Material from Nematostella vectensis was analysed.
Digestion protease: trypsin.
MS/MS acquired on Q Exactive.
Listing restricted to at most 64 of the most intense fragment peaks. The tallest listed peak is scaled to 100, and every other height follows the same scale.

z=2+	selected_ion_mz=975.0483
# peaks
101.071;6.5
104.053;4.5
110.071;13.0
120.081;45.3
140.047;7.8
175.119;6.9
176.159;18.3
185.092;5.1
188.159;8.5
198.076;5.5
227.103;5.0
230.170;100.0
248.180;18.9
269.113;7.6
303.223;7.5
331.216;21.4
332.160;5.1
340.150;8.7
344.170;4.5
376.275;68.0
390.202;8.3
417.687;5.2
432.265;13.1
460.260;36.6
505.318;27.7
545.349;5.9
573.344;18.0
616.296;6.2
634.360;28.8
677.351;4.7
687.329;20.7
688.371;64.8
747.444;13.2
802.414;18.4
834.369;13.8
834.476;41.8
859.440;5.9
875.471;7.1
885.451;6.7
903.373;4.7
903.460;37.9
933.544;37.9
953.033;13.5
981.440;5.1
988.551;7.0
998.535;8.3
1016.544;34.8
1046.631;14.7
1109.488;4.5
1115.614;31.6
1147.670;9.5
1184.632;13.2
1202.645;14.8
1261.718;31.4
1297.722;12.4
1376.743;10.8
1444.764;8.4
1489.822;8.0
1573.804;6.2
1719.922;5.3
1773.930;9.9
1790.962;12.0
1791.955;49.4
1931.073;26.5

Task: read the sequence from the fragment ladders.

A neutral mass of 1948.082 Da follows from the precursor at m/z 975.0483 with charge 2+.

y ladder, read from the C-terminal end, beginning with water plus a proton (19.018):
y1 376.275: +357.257 = K(+229.16)
y2 505.318: +129.043 = E
y3 634.360: +129.042 = E
y4 747.444: +113.084 = L/I
y5 834.476: +87.032 = S
y6 933.544: +99.068 = V
y7 1046.631: +113.087 = L/I
y8 1147.670: +101.039 = T
y9 1261.718: +114.048 = N
y10 1376.743: +115.025 = D
y11 1489.822: +113.079 = L/I
Subtract the last y ion from the whole peptide (MH+): 459.27 = perhaps E + T, or M + V, after taking off the terminal +229.16 (order unknown)

Take a proton (1.007) as the start and read the b series from the N-terminus:
b1 331.216: +330.209 = T with the terminal +229.16
b2 460.260: +129.044 = E
b3 573.344: +113.084 = L/I
b4 688.371: +115.027 = D
b5 802.414: +114.043 = N
b6 903.460: +101.046 = T
b7 1016.544: +113.084 = L/I
b8 1115.614: +99.070 = V
b9 1202.645: +87.031 = S
b11 1444.764: +242.119 = perhaps E + L/I, or N + Q (order unknown)
b12 1573.804: +129.040 = E
Spacing between the final b ion and MH+ minus water: 357.27 = K(+229.16)

It matches (+229.16)-TELDNTIVSIEEK(+229.16), which is 1948.077 Da by calculation. Telling L from I takes more than these masses.

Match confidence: almost certain
Marked peaks:
y1 376.28
y2 505.32
y3 634.36
y4 747.44
y5 834.48
y6 933.54
y7 1046.63
y8 1147.67
y9 1261.72
y10 1376.74
y11 1489.82
b1 331.22
b2 460.26
b3 573.34
b4 688.37
b5 802.41
b6 903.46
b7 1016.54
b8 1115.61
b9 1202.65
b11 1444.76
b12 1573.80
b6-18 885.45
b7-18 998.54
b9-18 1184.63
b10-18 1297.72
a1 303.22
a2 432.27
a3 545.35
a6 875.47
a7 988.55
intact tag 230.17